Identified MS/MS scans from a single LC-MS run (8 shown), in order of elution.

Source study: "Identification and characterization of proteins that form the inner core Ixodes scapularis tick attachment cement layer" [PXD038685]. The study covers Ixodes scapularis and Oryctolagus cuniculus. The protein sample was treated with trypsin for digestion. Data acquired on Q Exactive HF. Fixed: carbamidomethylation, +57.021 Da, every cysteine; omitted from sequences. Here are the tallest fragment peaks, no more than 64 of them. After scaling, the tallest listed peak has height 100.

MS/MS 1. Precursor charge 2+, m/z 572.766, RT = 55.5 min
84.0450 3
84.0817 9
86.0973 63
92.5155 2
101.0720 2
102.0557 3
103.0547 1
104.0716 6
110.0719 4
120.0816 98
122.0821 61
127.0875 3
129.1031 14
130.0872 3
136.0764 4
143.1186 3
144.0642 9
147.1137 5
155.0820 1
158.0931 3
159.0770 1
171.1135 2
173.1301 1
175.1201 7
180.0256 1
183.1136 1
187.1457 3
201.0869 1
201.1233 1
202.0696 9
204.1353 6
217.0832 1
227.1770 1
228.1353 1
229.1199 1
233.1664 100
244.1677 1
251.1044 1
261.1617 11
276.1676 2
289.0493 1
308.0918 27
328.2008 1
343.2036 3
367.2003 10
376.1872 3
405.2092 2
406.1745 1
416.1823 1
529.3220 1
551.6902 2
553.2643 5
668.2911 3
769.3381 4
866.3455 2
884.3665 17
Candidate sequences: {"FIDTDGEYGK": "99%"}
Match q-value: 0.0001 | Stretches of unproven order: F1-I2, G6-E7
Peak assignments: imm(E-18) 84.0450 | imm(K-17) 84.0817 | imm(L/I) 86.0973 | imm(E) 102.0557 | imm(F) 120.0816 | y1-18 129.1031 | y1-17 130.0872 | imm(Y) 136.0764 | y1 147.1137 | ID-28 internal 201.1233 | y2 204.1353 | DT internal 217.0832 | ID internal 229.1199 | a2 233.1664 | b2 261.1617 | y3 367.2003 | b3 376.1872 | y5 553.2643 | y6 668.2911 | y7 769.3381 | y8 884.3665

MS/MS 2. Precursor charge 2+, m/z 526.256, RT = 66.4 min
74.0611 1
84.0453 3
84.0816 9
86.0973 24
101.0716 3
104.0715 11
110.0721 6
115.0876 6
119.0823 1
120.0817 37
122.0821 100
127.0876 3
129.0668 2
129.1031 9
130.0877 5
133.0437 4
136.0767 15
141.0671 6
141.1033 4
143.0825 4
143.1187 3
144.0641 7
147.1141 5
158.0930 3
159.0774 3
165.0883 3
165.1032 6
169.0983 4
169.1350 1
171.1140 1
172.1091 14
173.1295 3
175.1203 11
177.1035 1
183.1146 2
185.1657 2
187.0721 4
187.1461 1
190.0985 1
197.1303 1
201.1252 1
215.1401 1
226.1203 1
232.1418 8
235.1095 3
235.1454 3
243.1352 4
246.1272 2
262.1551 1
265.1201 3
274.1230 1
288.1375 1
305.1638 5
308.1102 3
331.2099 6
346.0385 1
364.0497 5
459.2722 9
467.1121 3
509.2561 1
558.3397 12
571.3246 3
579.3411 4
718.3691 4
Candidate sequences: {"ADFCVQVGR": "99%"}
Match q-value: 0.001 | Stretches of unproven order: A1-D2
Peak assignments: imm(Q-17) 84.0453 | imm(Q) 101.0716 | imm(F) 120.0817 | imm(C(cam)) 133.0437 | y1-17 158.0930 | a2 159.0774 | y1 175.1203 | b2 187.0721 | y2 232.1418 | y3 331.2099 | y4 459.2722 | y5 558.3397 | y6 718.3691

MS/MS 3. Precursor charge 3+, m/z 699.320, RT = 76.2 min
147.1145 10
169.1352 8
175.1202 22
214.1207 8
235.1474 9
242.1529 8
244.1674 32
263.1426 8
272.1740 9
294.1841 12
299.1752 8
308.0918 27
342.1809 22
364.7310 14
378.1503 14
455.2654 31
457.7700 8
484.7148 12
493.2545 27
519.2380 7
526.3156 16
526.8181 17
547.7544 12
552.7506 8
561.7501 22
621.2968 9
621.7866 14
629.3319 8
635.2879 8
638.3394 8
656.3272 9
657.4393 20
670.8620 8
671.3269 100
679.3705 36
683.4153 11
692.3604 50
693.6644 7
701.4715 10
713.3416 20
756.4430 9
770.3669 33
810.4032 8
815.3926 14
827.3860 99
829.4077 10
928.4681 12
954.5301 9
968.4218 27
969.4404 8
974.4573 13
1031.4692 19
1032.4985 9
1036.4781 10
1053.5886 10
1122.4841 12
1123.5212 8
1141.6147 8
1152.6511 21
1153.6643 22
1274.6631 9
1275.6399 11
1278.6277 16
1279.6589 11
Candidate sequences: {"GGFGFHHGGGGPGFGGGYGGGFR": "90%"}
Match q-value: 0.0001 | Stretches of unproven order: G1-G9, G19-F22
Peak assignments: y1 175.1202 | b11^2 484.7148 | y5 493.2545 | b13-18^2 552.7506 | b13^2 561.7501 | y14^2 621.7866 | b14^2 635.2879 | y6 656.3272 | y7 713.3416 | y8 770.3669 | y9 827.3860 | b11 968.4218 | y10 974.4573 | y11 1031.4692 | b13 1122.4841

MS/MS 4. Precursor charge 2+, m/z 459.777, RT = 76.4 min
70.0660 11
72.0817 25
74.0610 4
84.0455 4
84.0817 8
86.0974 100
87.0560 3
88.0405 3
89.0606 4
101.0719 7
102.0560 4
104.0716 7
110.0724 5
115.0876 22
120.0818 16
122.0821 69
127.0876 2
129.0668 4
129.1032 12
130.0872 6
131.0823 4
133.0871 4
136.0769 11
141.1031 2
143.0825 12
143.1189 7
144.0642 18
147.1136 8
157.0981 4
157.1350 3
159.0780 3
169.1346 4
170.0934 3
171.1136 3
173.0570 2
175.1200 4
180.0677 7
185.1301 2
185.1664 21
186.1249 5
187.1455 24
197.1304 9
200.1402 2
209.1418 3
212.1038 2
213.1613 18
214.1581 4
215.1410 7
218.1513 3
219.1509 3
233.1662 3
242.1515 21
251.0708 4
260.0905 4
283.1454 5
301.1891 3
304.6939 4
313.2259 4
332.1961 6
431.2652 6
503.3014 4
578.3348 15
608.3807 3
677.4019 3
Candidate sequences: {"AGLVFVNAK": "99%"}
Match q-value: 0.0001 | Stretches of unproven order: A1-G2
Peak assignments: imm(V) 72.0817 | imm(K-17) 84.0817 | imm(L/I) 86.0974 | imm(N) 87.0560 | a2 101.0719 | imm(F) 120.0818 | b2 129.0668 | y1-18 129.1032 | y1-17 130.0872 | y1 147.1136 | y2-18 200.1402 | a3 214.1581 | y2 218.1513 | b3 242.1515 | y3 332.1961 | y4 431.2652 | y5 578.3348 | y6 677.4019

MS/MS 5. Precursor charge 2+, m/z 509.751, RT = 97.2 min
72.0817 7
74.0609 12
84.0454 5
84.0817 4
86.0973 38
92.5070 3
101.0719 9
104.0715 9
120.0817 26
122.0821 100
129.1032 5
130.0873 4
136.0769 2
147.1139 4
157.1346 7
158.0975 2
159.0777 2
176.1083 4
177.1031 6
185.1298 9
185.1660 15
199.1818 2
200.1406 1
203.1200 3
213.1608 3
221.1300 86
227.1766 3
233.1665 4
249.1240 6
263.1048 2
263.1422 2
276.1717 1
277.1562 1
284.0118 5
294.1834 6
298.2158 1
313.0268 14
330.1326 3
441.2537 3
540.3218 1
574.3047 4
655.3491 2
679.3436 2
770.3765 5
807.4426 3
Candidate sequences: {"TFDDVFFK": "99%"}
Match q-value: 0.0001 | Stretches of unproven order: T1-F2
Peak assignments: imm(V) 72.0817 | a1 74.0609 | imm(K-17) 84.0817 | imm(F) 120.0817 | y1-18 129.1032 | y1-17 130.0873 | y1 147.1139 | a2 221.1300 | b2 249.1240 | y2-18 276.1717 | y2-17 277.1562 | y2 294.1834 | DDV internal 330.1326 | y3 441.2537 | y4 540.3218 | y5 655.3491 | y6 770.3765

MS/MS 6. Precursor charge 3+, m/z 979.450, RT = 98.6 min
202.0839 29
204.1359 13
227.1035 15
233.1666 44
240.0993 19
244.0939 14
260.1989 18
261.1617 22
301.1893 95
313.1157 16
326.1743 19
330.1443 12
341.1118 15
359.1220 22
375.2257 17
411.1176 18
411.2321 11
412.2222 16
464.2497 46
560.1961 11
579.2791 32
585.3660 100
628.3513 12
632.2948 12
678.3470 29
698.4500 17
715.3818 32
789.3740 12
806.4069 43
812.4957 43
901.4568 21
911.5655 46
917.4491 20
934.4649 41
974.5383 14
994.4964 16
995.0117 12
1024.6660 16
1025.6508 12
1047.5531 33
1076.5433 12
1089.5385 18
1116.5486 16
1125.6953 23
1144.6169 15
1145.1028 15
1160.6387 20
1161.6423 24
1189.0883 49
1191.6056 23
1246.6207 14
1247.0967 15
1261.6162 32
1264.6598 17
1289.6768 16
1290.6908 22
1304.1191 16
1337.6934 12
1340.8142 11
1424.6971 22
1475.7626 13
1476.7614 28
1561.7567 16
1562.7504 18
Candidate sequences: {"SNQDDPEYLELAHYATSTWSAQQPGK": "90%"}
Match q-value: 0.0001 | Stretches of unproven order: S1-N2, P6-Y8, L9-A12, A15-T16, S17-T18, A21-Q23, G25-K26
Peak assignments: b2 202.0839 | y2 204.1359 | y3 301.1893 | b3-17 313.1157 | b3 330.1443 | QDD internal 359.1220 | y4-17 412.2222 | b5 560.1961 | y6 628.3513 | PEYLE internal 632.2948 | y7 715.3818 | y8 901.4568 | y18^2 994.4964 | y10 1089.5385 | y21^2 1189.0883 | y22^2 1246.6207 | y12 1261.6162 | y23^2 1304.1191 | y13 1424.6971 | y14 1561.7567 | y14+i 1562.7504
Likely interfering peptide: FLEQQNQVLQTKWELLQQVDTSTR (3+), giving b2 261.1617 | y4 464.2497 | y5 579.2791 | y6 678.3470 | y7 806.4069 | y8 934.4649 | y9 1047.5531 | y10 1160.6387 | y11 1289.6768 | y12 1475.7626

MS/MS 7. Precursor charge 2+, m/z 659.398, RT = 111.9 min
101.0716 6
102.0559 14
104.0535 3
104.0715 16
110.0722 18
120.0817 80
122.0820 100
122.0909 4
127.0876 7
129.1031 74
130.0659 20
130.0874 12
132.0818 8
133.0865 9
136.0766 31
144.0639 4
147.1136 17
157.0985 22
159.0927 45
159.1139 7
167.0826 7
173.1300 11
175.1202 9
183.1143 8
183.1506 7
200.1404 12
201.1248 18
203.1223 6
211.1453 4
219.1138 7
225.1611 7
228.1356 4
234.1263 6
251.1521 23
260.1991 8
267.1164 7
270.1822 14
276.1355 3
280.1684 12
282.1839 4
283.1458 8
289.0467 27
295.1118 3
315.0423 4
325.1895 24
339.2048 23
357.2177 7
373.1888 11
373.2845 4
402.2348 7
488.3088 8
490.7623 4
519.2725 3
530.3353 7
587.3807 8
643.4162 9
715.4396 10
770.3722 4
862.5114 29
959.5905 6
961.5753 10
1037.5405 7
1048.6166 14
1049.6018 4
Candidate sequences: {"GVLSVFQLDLVK": "98%"}
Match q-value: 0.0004 | Stretches of unproven order: G1-V2, L8-V11
Peak assignments: imm(Q) 101.0716 | imm(F) 120.0817 | a2 129.1031 | y1-17 130.0874 | y1 147.1136 | b2 157.0985 | b3 270.1822 | b4-18 339.2048 | b4 357.2177 | y5 587.3807 | y6 715.4396 | y7 862.5114 | y8 961.5753 | y9 1048.6166

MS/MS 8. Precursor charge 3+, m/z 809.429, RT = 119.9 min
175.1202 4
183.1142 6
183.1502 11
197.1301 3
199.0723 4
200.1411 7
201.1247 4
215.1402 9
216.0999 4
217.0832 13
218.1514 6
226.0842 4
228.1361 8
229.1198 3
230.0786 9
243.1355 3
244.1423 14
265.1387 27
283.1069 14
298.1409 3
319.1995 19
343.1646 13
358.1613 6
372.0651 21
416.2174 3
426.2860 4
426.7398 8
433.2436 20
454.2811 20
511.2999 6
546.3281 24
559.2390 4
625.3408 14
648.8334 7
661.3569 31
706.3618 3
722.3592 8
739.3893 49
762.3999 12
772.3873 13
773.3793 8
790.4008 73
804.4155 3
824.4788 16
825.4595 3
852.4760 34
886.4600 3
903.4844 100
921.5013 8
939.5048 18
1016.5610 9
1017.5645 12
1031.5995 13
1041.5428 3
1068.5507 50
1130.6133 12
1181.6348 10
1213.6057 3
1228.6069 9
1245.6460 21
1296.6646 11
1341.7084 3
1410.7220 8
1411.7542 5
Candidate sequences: {"RSPLGNNLSELDNLLEDLNTAK": "99%"}
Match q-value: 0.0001 | Stretches of unproven order: R1-S2, P3-L4, A21-K22
Peak assignments: SE-18 internal 199.0723 | y2-18 200.1411 | y2-17 201.1247 | EL-28 internal 215.1402 | NT internal 216.0999 | SE internal 217.0832 | y2 218.1514 | NL internal 228.1361 | LD internal 229.1198 | DN internal 230.0786 | EL internal 243.1355 | b2 244.1423 | y3 319.1995 | LDN internal 343.1646 | ELD internal 358.1613 | y4-17 416.2174 | a4 426.2860 | b8^2 426.7398 | y4 433.2436 | b4 454.2811 | b5 511.2999 | y5 546.3281 | b6 625.3408 | b12^2 648.8334 | y6 661.3569 | b7-17 722.3592 | b7 739.3893 | b14^2 762.3999 | y7-18 772.3873 | y7-17 773.3793 | y7 790.4008 | a8 824.4788 | b8 852.4760 | y8-17 886.4600 | y8 903.4844 | b9-18 921.5013 | b9 939.5048 | y9 1016.5610 | y9+i 1017.5645 | b10 1068.5507 | y10 1130.6133 | b11 1181.6348 | y11-17 1228.6069 | y11 1245.6460 | b12 1296.6646 | y12-17 1341.7084